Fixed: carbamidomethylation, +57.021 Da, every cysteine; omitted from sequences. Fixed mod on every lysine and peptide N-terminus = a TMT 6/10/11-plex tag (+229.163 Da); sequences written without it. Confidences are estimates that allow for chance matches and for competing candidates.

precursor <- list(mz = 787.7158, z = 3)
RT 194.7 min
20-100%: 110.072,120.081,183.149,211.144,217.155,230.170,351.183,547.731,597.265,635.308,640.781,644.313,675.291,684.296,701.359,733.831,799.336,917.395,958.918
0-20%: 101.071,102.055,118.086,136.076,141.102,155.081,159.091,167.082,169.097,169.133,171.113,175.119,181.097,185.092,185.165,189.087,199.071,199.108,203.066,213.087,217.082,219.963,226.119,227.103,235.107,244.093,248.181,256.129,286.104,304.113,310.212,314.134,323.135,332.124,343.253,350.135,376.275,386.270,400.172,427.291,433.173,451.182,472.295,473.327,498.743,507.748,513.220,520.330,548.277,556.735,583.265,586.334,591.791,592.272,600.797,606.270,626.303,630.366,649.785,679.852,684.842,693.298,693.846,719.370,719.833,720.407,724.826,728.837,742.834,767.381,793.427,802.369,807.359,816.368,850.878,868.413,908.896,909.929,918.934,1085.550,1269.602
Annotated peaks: 118.086: y1 +V, 217.155: y2 +V, 427.291: y4 +PI, 386.270: b1 +R, 799.336: b4 +MS(ph)D, 400.172: b4++, 513.220: b6++ +PE, 556.735: b7++ +S, 606.270: b8++ +V, 649.785: b9++ +S, 693.298: b10++ +S, 742.834: b11++ +V, 816.368: b12++ +F, 917.395: b14++ +SD, 586.334: b3-H3PO4, 701.359: b4-H3PO4, 351.183: b4-H3PO4++, 507.748: b7-H3PO4++, 547.731: b7-H2O++, 597.265: b8-H2O++, 600.797: b9-H3PO4++, 640.781: b9-H2O++, 644.313: b10-H3PO4++, 684.296: b10-H2O++, 693.846: b11-H3PO4++, 733.831: b11-H2O++, 767.381: b12-H3PO4++, 807.359: b12-H2O++, 850.878: b13-H2O++, 868.413: b14-H3PO4++, 918.934: b15-H3PO4++, 958.918: b15-H2O++, 171.113: int TP-CO, 181.097: int TP-H2O, 183.149: int PI-CO, 185.092: int DP-CO, 189.087: int ES-CO, 199.071: int ES-H2O, 199.108: int TP, 203.066: int SD, 211.144: int PI, 213.087: int DP, 217.082: int ES, 227.103: int PE, 235.107: int FS, 286.104: int SDT-H2O, 304.113: int SDT, 310.212: int PIV, 314.134: int PES, 332.124: int FSD-H2O, 350.135: int FSD, 451.182: int FSDT, 102.055: immonium E, 120.081: immonium F, 230.170: cleaved tag
Interpretation: RMS(ph)DPESVSSVFSDTPIVV (confidence 99%)
Chemical formula: C96[13C]4H163N23[15N]O37PS | Calculated monoisotopic mass: 2360.1174 Da | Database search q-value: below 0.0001 | From protein: Amphoterin-induced protein 1 (Amigo1, Q80ZD8) | Species: Mus musculus | Measured neutral mass: 2360.126 Da | Residues the ladder does not order: M2-D4, P5-E6, S13-D14, P16-I17

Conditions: Organism(s): Mus musculus. The sample: method: TMT labelled, phosphopeptide enrichment, LC-MS/MS. The proteins had been digested by trypsin. Fragmentation was carried out by HCD.